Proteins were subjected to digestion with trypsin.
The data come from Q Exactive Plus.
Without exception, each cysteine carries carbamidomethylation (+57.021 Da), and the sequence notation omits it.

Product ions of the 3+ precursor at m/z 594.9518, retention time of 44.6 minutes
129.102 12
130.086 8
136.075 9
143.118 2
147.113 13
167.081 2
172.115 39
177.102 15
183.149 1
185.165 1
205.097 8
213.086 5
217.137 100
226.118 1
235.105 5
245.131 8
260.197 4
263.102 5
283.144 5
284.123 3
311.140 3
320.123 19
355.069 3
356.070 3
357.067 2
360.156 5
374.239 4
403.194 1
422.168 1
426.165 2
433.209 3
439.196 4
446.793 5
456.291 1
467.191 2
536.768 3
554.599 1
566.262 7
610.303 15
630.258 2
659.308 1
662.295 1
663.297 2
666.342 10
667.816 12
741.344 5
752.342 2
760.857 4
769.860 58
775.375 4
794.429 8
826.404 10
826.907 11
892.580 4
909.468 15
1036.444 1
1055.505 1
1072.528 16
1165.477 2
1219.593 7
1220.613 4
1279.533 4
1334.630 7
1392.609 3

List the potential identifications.
MIGFDFYDKYENLK
Confidence in the match: confident, 99%

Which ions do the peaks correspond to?
mz,ion
147.113,y1
260.197,y2
374.239,y3
666.342,y5
909.468,y7
1072.528,y8
536.768,y8++
1219.593,y9
610.303,y9++
1334.630,y10
667.816,y10++
741.344,y11++
769.860,y12++
826.404,y13++
245.131,b2
129.102,y1-H2O
130.086,y1-NH3
1055.505,y8-NH3
659.308,y10-NH3++
760.857,y12-H2O++
217.137,a2
177.102,int GF-CO
205.097,int GF
235.105,int FD-CO
263.102,int FD
283.144,int FY-CO
311.140,int FY
320.123,int GFD
426.165,int DFY
433.209,int IGFD
467.191,int GFDF
136.075,immonium Y
826.907,y13++ iso1

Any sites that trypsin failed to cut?
1 missed: after K9.

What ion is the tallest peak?
For m/z 217.137, the assignment is a2: the first 2 residues (MI), charge 1+, minus CO.